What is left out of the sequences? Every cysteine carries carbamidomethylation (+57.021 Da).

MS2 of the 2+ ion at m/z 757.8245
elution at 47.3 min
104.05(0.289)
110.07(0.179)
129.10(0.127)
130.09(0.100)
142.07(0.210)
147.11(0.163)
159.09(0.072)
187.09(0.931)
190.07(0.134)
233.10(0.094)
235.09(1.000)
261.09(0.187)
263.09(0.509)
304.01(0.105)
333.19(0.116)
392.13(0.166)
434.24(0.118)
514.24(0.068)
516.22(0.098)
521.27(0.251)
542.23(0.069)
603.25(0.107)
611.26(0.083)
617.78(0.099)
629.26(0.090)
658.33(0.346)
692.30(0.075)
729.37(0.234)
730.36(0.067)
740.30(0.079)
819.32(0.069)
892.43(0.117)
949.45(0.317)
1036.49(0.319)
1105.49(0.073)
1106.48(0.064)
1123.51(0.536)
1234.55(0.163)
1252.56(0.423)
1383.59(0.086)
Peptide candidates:
#1 MMESSGYAHSTWK (very high)
Mods: none; Chemical formula: C65H95N17O21S2; Precursor error: +1.0 ppm; Share of listed intensity explained: 73%; Observed mass: 1513.634 Da; Stretches of unproven order: none
Assigned peaks:
104.05(0.289) immonium M
110.07(0.179) immonium H
129.10(0.127) y1-H2O
130.09(0.100) y1-NH3
142.07(0.210) unassigned
147.11(0.163) y1
159.09(0.072) immonium W
187.09(0.931) unassigned
190.07(0.134) unassigned
233.10(0.094) int ME-CO
235.09(1.000) a2
261.09(0.187) int ME
263.09(0.509) b2
304.01(0.105) unassigned
333.19(0.116) y2
392.13(0.166) b3
434.24(0.118) y3
514.24(0.068) unassigned
516.22(0.098) unassigned
521.27(0.251) y4
542.23(0.069) unassigned
603.25(0.107) unassigned
611.26(0.083) unassigned
617.78(0.099) y11-H2O++
629.26(0.090) unassigned
658.33(0.346) y5
692.30(0.075) y12++
729.37(0.234) y6
730.36(0.067) unassigned
740.30(0.079) unassigned
819.32(0.069) unassigned
892.43(0.117) y7
949.45(0.317) y8
1036.49(0.319) y9
1105.49(0.073) unassigned
1106.48(0.064) unassigned
1123.51(0.536) y10
1234.55(0.163) y11-H2O
1252.56(0.423) y11
1383.59(0.086) y12

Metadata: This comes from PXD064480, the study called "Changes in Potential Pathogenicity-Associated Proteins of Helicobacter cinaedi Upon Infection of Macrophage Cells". The sample was sourced from Helicobacter cinaedi CCUG 18818 = ATCC BAA-847. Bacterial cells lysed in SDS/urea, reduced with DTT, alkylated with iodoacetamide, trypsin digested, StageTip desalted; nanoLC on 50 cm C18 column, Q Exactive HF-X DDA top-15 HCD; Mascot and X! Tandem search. The sample: strain: ATCC BAA-847. Digestion of the proteins employed trypsin.